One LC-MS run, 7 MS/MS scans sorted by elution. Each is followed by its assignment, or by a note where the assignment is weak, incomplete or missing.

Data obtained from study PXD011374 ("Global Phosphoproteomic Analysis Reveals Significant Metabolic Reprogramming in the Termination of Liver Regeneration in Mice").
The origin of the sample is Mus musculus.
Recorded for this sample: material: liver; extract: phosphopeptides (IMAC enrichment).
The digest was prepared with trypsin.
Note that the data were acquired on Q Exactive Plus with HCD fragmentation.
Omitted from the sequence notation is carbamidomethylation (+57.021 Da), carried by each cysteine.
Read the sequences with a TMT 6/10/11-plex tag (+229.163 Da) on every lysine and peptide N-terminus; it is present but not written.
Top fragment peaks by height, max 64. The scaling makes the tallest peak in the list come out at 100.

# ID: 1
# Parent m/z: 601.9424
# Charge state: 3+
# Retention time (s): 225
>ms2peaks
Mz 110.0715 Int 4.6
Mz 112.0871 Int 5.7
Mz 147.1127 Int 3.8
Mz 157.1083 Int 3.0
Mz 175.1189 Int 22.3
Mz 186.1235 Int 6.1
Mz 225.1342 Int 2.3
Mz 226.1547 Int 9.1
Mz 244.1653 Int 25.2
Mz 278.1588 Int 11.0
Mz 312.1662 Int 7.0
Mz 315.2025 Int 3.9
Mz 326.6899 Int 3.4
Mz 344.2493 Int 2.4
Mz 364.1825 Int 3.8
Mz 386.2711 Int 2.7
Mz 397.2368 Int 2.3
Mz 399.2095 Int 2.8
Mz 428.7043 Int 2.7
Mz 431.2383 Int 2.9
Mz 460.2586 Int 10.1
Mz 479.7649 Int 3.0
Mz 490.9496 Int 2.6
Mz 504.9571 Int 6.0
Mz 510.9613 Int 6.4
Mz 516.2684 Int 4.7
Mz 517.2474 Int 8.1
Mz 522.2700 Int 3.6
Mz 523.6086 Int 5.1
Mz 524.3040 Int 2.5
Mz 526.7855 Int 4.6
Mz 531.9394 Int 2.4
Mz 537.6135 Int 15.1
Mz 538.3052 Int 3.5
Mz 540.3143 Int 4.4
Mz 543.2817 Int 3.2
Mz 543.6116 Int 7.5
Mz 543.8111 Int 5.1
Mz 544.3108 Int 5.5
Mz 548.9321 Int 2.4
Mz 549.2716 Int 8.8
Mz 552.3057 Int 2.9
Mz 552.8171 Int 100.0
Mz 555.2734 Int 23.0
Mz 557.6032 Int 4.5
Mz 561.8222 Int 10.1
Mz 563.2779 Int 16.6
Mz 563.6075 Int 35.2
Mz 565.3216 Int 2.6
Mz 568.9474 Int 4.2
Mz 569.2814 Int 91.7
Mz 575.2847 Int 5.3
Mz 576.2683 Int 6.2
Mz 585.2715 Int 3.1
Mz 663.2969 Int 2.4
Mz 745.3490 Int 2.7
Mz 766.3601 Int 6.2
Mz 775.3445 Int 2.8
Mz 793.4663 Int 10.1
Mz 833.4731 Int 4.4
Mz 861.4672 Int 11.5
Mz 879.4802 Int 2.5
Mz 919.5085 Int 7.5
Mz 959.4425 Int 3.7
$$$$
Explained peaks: precursor-H3PO4+++ at 569.28, y1+ at 175.12, y4++ at 278.16, b11-H3PO4++ at 766.36, b8-H3PO4++ at 576.27, immonium R-NH3 at 112.09, immonium H at 110.07, y6++ at 364.18, b3++ at 326.69, y1-H2O+ at 157.11, y7++ at 428.70, b1+ at 386.27
First choice: RHES[+79.9663]EEGDSHRR (0.98)
Elemental formula: C65[13C]4H112N26[15N]O28P; Explained intensity: 27%; Order not fixed by the main ion series: H2-E3, S4-E5, G7-D8, S9-R11

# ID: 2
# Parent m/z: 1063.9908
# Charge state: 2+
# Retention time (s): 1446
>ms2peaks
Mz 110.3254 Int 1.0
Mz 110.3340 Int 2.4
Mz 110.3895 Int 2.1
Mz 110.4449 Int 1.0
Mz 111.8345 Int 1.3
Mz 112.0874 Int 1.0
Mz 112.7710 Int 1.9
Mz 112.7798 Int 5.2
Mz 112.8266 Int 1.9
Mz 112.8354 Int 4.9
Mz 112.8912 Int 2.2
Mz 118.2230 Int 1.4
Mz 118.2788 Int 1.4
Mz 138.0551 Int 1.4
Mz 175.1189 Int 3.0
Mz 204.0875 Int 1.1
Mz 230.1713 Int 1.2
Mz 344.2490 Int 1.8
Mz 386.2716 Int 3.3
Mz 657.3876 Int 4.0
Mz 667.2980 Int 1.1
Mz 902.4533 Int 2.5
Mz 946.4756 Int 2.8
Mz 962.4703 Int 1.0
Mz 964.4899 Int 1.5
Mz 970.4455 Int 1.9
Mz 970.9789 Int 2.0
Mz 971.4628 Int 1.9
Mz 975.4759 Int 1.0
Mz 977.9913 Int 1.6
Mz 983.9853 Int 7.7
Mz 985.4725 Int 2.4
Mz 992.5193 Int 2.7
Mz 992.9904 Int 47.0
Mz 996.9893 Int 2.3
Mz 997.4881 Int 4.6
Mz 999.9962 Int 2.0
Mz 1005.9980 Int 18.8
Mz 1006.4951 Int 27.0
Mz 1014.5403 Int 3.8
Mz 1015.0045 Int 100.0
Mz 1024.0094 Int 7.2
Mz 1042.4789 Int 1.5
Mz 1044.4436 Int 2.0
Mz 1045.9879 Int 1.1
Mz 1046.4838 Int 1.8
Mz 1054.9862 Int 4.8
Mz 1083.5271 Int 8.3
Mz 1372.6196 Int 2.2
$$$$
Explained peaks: precursor-H3PO4++ at 1015.00, y11+ at 1083.53, precursor-H2O++ at 1054.99, b4-H3PO4+ at 657.39, b1+ at 386.27, y1+ at 175.12, b7-H3PO4+ at 946.48, y14+ at 1372.62, y10+ at 970.45, intact tag at 230.17, y7+ at 667.30, immonium R-NH3 at 112.09
First choice: RTTS[+79.9663]SSDLTTTSSSSGSR (0.45); RT[+79.9663]TSSSDLTTTSSSSGSR (0.20); RTT[+79.9663]SSSDLTTTSSSSGSR (0.15); other (0.20)
Localization is not certain.

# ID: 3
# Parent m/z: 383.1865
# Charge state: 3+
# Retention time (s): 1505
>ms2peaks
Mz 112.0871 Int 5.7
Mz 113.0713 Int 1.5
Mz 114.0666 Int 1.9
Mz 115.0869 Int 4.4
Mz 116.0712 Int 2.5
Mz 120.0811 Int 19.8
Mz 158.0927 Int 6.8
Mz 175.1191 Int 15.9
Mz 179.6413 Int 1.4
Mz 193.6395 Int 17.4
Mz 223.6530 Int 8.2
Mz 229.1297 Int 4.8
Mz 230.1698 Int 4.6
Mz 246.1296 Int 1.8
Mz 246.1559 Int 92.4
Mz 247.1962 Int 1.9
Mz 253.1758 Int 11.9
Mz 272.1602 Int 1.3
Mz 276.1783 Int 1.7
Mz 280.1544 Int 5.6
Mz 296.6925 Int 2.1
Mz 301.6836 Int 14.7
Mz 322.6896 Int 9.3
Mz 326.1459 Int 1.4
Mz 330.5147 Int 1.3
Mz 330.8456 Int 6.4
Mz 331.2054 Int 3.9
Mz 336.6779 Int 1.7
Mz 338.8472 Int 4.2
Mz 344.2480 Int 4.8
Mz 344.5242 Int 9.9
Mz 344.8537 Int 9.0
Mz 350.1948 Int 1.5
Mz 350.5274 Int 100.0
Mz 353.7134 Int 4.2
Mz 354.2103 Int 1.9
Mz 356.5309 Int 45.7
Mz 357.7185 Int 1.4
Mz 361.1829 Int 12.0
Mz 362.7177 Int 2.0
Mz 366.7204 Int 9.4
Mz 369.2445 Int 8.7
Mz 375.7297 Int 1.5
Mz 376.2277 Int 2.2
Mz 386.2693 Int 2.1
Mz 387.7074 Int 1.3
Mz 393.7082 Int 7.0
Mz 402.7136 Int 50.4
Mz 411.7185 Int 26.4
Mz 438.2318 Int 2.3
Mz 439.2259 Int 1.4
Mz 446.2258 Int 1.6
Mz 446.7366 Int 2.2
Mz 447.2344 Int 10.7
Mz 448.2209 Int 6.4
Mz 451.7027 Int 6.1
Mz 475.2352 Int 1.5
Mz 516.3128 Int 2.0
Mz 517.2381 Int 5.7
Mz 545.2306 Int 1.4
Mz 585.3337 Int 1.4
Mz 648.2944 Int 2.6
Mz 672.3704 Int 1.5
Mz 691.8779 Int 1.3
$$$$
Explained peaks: precursor-H3PO4+++ at 350.53, y2+ at 246.16, b5-H3PO4++ at 402.71, immonium F at 120.08, b1++ at 193.64, y1+ at 175.12, b3-H3PO4++ at 301.68, y3+ at 361.18, y1-NH3+ at 158.09, b5++ at 451.70, immonium R-NH3 at 112.09, y5-H3PO4+ at 517.24, y2-NH3+ at 229.13, intact tag at 230.17, b6-H3PO4++ at 438.23, b1+ at 386.27, b2-NH3+ at 516.31
First choice: RFS[+79.9663]SDAR (0.98)
Elemental formula: C42[13C]4H76N14[15N]O17P; Explained intensity: 60%; Order not fixed by the main ion series: F2-S4

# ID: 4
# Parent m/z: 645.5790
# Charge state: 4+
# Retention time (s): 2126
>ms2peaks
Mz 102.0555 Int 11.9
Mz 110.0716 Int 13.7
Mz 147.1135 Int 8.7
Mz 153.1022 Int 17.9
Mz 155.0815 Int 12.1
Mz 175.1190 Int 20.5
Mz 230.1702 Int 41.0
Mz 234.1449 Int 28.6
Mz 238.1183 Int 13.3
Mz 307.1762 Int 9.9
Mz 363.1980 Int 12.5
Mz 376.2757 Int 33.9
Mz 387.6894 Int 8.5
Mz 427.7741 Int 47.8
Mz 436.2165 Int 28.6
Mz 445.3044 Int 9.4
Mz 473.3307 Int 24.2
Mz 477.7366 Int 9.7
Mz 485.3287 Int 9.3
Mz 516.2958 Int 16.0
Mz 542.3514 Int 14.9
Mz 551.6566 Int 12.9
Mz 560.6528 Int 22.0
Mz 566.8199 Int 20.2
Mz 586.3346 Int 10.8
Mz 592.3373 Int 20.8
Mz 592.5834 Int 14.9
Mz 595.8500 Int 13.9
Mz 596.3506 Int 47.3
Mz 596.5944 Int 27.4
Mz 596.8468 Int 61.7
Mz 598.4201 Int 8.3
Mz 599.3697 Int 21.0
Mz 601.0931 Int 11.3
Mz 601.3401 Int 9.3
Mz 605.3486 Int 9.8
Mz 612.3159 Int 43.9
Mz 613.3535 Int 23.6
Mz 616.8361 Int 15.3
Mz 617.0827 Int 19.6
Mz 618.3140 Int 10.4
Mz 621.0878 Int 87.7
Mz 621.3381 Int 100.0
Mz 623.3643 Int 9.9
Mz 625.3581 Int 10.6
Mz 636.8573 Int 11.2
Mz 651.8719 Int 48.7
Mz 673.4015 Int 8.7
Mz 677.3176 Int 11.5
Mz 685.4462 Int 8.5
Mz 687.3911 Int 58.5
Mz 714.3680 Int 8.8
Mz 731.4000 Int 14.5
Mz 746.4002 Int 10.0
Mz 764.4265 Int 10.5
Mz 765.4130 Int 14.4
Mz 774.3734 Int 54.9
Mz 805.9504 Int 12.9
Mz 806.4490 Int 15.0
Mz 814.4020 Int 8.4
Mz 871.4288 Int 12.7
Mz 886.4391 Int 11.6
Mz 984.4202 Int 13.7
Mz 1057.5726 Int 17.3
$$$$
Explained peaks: precursor-H3PO4++++ iso1 at 621.34, precursor-H3PO4++++ at 621.09, b11++ at 687.39, y7+ at 774.37, b10++ at 651.87, intact tag at 230.17, y8++ at 436.22, y1+ at 175.12, b8++ at 566.82, b7++ at 516.30, b14-H3PO4++ iso1 at 806.45, b14-H3PO4++ at 805.95, y8+ at 871.43, y3+ at 363.20, immonium E at 102.06, y6+ at 677.32, b13++ at 764.43, b9++ at 623.36, y9-H3PO4++ at 477.74, y7++ at 387.69
First choice: REPPPPQTLGAPGT[+79.9663]PPQADSTR (0.99)
Elemental formula: C105[13C]4H177N31[15N]O38P; Explained intensity: 43%; Order not fixed by the main ion series: R1-Q7, P12-G13, Q17-D19, S20-T21

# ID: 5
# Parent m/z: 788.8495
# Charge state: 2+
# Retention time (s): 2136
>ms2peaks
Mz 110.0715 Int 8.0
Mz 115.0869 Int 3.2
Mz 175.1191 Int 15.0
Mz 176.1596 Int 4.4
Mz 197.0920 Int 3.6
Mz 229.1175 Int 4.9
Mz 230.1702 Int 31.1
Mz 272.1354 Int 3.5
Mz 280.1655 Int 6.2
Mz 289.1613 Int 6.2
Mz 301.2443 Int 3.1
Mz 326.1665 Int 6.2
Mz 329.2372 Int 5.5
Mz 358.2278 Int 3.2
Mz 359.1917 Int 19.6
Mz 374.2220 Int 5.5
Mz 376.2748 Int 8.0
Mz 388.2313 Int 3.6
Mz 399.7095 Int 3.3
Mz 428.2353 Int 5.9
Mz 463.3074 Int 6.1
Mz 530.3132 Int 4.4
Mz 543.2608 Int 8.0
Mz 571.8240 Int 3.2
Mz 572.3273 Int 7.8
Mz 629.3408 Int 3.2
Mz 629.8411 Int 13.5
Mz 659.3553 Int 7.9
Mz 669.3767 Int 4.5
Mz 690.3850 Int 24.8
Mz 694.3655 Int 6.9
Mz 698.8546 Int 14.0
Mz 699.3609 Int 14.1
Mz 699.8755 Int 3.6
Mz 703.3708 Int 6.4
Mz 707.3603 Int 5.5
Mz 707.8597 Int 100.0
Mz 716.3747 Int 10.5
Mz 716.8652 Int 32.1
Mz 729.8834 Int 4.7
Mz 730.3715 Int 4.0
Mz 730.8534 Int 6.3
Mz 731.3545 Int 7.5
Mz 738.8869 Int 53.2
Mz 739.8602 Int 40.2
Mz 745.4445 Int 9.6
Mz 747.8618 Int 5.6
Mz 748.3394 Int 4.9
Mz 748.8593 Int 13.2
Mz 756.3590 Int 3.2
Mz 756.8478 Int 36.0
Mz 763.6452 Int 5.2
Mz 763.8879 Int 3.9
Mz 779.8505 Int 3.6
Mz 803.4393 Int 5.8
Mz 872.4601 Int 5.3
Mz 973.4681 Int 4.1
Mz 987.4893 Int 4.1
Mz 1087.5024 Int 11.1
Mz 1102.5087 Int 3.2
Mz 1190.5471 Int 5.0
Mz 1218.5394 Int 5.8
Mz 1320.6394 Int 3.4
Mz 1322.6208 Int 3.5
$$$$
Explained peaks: precursor-H3PO4++ at 739.86, precursor-CH4SO++ at 756.85, intact tag at 230.17, y1+ at 175.12, b3-CH4SO+ at 543.26, y3+ at 289.16, b2-CH4SO+ at 428.24, y8+ at 803.44, y9-H3PO4+ at 872.46, b9-H3PO4+ at 1190.55, y10-H3PO4+ at 987.49, precursor-H2O++ at 779.85, y4+ at 388.23, y3-NH3+ at 272.14, y11-H3PO4+ at 1102.51
First choice: M[+15.9949]DDS[+79.9663]TNSLVGGR (0.85); other (0.15)
Elemental formula: C56[13C]4H103N17[15N]O27PS; Explained intensity: 26%; Order not fixed by the main ion series: M1-S4, T5-L8

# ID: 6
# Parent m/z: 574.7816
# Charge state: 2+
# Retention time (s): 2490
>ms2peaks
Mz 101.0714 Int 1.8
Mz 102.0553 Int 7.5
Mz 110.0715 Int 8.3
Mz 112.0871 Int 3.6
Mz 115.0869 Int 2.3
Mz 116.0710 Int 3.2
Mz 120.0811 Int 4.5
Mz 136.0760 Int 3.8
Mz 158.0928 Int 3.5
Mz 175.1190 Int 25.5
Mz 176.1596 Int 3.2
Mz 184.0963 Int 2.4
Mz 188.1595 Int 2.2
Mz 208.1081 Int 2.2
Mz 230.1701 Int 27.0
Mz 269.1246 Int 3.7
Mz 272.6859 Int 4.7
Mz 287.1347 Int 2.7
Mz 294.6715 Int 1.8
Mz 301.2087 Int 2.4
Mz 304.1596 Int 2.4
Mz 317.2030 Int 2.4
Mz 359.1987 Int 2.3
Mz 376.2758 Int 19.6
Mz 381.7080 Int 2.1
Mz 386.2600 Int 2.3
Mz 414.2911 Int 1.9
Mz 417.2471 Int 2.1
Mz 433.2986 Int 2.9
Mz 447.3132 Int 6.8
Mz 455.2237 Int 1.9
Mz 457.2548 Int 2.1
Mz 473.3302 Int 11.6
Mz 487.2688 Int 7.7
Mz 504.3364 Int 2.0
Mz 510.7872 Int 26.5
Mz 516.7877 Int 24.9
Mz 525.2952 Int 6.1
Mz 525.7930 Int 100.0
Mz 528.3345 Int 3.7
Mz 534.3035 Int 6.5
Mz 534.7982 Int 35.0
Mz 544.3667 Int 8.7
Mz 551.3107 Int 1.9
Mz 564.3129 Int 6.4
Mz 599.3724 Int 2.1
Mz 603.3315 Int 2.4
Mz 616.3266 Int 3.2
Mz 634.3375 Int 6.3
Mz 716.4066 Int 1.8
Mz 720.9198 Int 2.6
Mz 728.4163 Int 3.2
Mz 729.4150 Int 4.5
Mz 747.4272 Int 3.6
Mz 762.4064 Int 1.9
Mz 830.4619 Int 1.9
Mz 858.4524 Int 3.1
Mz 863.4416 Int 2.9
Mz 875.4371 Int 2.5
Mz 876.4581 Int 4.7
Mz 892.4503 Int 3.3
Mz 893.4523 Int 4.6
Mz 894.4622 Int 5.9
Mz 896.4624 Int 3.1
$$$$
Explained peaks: precursor-H3PO4++ at 525.79, intact tag at 230.17, y1+ at 175.12, b3-H3PO4+ at 487.27, immonium E at 102.06, y4+ at 564.31, b4-H3PO4+ at 634.34, b6-H3PO4+ at 876.46, immonium F at 120.08, immonium R-NH3 at 112.09, b5-H3PO4+ at 747.43, y1-NH3+ at 158.09, y2-NH3+ at 287.13, b1+ at 317.20, y2+ at 304.16, y3+ at 417.25
First choice: SS[+79.9663]TFLER (0.55); SST[+79.9663]FLER (0.40); S[+79.9663]STFLER (0.05)
Localization is not certain.

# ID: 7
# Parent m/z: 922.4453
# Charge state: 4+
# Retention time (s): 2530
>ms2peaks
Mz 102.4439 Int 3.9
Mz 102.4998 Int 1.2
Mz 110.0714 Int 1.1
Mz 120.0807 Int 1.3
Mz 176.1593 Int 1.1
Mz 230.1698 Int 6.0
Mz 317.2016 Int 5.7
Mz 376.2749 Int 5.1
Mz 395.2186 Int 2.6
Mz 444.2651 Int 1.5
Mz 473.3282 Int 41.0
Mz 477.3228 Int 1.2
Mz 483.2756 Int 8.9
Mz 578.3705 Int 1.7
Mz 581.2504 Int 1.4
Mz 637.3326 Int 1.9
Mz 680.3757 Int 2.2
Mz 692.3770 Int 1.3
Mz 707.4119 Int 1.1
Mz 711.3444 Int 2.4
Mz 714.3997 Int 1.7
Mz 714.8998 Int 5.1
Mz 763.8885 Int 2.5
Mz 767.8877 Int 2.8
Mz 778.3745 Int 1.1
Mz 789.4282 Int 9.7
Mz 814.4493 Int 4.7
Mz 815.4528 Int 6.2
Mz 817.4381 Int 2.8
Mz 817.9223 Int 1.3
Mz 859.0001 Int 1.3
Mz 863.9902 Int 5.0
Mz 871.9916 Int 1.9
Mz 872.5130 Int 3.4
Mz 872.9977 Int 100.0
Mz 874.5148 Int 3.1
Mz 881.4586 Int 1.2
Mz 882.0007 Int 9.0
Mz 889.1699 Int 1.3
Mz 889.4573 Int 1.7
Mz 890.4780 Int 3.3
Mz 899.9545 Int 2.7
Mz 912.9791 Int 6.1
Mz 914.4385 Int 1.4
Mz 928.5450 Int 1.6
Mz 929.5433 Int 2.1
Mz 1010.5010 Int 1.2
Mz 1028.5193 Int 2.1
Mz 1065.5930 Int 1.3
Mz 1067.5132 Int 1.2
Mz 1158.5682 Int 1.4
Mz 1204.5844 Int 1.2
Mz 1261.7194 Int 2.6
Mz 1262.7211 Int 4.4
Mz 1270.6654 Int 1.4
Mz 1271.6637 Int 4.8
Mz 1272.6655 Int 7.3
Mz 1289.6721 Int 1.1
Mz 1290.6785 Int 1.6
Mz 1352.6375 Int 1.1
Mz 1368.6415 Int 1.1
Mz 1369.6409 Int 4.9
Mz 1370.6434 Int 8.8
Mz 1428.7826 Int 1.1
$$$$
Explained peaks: y5+ at 789.43, intact tag at 230.17, y1+ at 376.27, y6+ at 890.48, b12++ at 767.89, y5++ at 395.22, b11++ at 711.34, y10++ at 637.33, b2+ at 444.27, b19-H3PO4++ at 1158.57, y4+ at 692.38, b16++ at 1010.50, b17++ at 1067.51, b14++ at 881.46, immonium H at 110.07
First choice: VDLHTSGEHSELVQEENLS[+79.9663]PGTQTPSNDK (0.90)
Elemental formula: C146[13C]8H247N40[15N]2O60P; Explained intensity: 13%; Order not fixed by the main ion series: V1-D2, L3-E11, V13-Q14, L18-S19, P20-Q23, S26-D28